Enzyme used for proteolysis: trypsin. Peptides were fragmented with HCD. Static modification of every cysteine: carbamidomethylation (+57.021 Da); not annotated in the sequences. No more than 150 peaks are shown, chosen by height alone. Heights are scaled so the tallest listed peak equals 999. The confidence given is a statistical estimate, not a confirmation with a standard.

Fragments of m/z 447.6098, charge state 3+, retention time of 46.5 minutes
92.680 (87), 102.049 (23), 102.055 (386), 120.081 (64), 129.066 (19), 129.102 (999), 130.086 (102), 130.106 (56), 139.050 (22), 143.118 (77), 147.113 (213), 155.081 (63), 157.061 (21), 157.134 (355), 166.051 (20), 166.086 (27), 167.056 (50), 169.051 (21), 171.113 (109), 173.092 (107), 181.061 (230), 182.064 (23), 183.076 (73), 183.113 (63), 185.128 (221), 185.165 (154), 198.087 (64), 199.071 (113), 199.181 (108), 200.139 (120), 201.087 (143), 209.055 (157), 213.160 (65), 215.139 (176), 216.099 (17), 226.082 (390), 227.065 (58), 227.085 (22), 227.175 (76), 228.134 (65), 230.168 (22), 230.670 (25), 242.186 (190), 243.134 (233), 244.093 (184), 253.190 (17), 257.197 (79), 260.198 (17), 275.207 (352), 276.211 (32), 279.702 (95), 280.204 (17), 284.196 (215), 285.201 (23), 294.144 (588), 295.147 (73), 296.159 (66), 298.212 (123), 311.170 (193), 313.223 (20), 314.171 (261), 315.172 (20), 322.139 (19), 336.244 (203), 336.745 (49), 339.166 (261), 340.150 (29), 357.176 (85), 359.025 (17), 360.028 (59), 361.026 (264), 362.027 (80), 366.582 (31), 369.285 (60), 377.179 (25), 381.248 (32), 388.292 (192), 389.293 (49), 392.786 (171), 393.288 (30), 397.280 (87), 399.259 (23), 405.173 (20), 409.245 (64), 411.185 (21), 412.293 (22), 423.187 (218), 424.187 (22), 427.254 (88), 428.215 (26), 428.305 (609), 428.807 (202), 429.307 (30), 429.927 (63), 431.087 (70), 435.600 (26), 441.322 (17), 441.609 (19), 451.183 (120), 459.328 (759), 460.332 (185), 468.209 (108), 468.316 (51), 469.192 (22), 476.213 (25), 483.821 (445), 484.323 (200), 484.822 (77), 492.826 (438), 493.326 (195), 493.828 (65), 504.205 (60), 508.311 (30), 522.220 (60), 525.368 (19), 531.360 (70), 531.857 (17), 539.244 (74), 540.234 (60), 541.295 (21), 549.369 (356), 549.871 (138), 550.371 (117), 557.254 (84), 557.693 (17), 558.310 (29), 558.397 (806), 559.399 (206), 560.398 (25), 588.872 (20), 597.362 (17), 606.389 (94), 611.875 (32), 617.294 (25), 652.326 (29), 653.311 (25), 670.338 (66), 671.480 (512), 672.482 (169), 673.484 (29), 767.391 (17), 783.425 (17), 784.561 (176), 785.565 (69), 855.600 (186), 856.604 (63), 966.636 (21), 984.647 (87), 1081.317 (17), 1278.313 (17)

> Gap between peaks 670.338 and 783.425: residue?
Taking the difference yields 113.087, in agreement with leucine or isoleucine (L/I), residue mass 113.084.

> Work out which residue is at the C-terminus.
That is lysine (K).

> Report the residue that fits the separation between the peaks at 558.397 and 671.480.
Observed difference: 113.083. Matching residue: leucine or isoleucine (L/I). Residue mass: 113.084.

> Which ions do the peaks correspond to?
a1 (102.055); y1-18 (129.102); y1-17 (130.086); y1-18 13C (130.106); internal VA-28 (143.118); y1 (147.113); internal AL-28 (157.134); internal VA (171.113); internal EA-28 (173.092); internal EA-18 (183.076); internal AL (185.128); internal LV-28 (185.165); internal LL-28 (199.181); internal NL-28 (200.139); internal EA (201.087); internal LV (213.160); internal LE-28 (215.139); a2 (216.099); b2-18 (226.082); b2-17 (227.065); b2-18 13C (227.085); internal LL (227.175); internal NL (228.134); y4^2+ (230.168); internal LK (242.186); internal LE (243.134); b2 (244.093); y2-18 (257.197); y2 (275.207); y2 13C (276.211); y5^2+ (279.702); y5^2+ 13C (280.204); internal LVA (284.196); internal LVA 13C (285.201); internal LEA-18 (296.159); internal ALL (298.212); internal ALK (313.223); internal LEA (314.171); internal LEA 13C (315.172); y6^2+ (336.244); y6^2+ 13C (336.745); b3-18 (339.166); b3-17 (340.150); b3 (357.176); y10^3+ (366.582); y3 (388.292); y3 13C (389.293); y7^2+ (392.786); y7^2+ 13C (393.288); internal ALLV (397.280); internal VALK (412.293); internal LEAL (427.254); internal NLEA (428.215); y8^2+ (428.305); y8^2+ 13C (428.807); y8^2+ 13C2 (429.307); parent-18^3+ (441.609); y4 (459.328); y4 13C (460.332); b4-18 (468.209); b4-17 (469.192); y9-18^2+ (483.821); y9-18^2+ 13C (484.323); y9-18^2+ 13C2 (484.822); y9^2+ (492.826); y9^2+ 13C (493.326); y9^2+ 13C2 (493.828); b5-18 (539.244); b5-17 (540.234); y10^2+ (549.369); y10^2+ 13C (549.871); y10^2+ 13C2 (550.371); b5 (557.254); y5 (558.397); y5 13C (559.399); y5 13C2 (560.398); y11^2+ (606.389); b6-18 (652.326); b6-17 (653.311); b6 (670.338); y6 (671.480); y6 13C (672.482); y6 13C2 (673.484); b7 (783.425); y7 (784.561); y7 13C (785.565); y8 (855.600); y8 13C (856.604); y9-18 (966.636); y9 (984.647)

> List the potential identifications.
ENLEALLVALKK
Assignment confidence: very strong